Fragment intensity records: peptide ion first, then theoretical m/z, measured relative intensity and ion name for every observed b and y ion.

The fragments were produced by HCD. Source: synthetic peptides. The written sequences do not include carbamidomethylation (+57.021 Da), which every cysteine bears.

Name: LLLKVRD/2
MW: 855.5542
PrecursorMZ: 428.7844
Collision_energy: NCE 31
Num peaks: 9
227.175 21 b2
259.158 4 y4^2+
290.146 3 y2
315.700 13 y5^2+
372.242 18 y6^2+
389.214 19 y3
517.309 46 y4
630.393 100 y5
743.477 19 y6

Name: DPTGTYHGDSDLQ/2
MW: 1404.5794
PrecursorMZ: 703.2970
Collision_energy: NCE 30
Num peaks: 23
147.076 100 y1
213.087 13 b2
260.160 21 y2
314.135 13 b3
371.156 2 b4
472.204 4 b5
516.207 8 b10^2+
573.720 21 b11^2+
597.257 2 y11^2+
630.262 5 b12^2+
634.268 1 y6
635.267 2 b6
645.784 3 y12^2+
771.327 5 y7
772.326 8 b7
829.348 4 b8
944.374 4 b9
1031.406 16 b10
1035.438 3 y9
1092.459 13 y10
1146.433 45 b11
1193.507 9 y11
1259.517 25 b12

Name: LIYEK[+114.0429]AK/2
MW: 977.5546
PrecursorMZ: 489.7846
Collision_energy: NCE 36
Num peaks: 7
147.113 8 y1
218.150 7 y2
227.175 16 b2
460.288 43 y3
589.330 30 y4
752.394 100 y5
865.478 14 y6

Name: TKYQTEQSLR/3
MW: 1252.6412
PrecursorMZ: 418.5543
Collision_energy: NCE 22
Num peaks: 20
175.119 9 y1
188.121 2 y3^2+
230.150 20 b2
252.150 6 y4^2+
261.140 2 b4^2+
288.203 9 y2
311.663 8 b5^2+
316.672 2 y5^2+
375.235 56 y3
376.185 11 b6^2+
393.213 3 b3
440.214 2 b7^2+
503.294 100 y4
512.757 10 y8^2+
521.272 9 b4
576.804 11 y9^2+
622.320 8 b5
632.336 15 y5
733.384 12 y6
751.362 5 b6

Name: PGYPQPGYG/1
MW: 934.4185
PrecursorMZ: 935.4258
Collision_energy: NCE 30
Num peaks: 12
155.081 10 b2
239.103 7 y2
296.124 3 y3
318.145 34 b3
393.177 100 y4
415.198 10 b4
543.256 56 b5
618.288 23 y6
640.309 3 b6
697.330 5 b7
781.352 4 y7
860.394 5 b8

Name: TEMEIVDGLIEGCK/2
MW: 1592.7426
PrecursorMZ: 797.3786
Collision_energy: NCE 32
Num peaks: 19
147.113 6 y1
231.098 100 b2
307.143 11 y2
362.138 27 b3
364.165 42 y3
491.181 44 b4
493.208 44 y4
604.265 8 b5
606.292 26 y5
703.333 1 b6
719.376 7 y6
776.397 53 y7
875.382 1 b8
891.424 72 y8
988.466 2 b9
990.492 92 y9
1103.577 46 y10
1232.619 27 y11
1363.660 22 y12

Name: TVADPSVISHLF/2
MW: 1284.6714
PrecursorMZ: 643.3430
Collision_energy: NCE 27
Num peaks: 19
166.086 43 y1
201.123 80 b2
272.160 14 b3
279.170 13 y2
387.187 23 b4
416.229 10 y3
450.253 33 y8^2+
503.261 18 y4
504.261 21 b10^2+
560.803 17 b11^2+
616.345 15 y5
670.341 5 b7
715.414 6 y6
802.446 8 y7
899.499 100 y8
1007.516 23 b10
1014.525 29 y9
1085.563 90 y10
1120.600 10 b11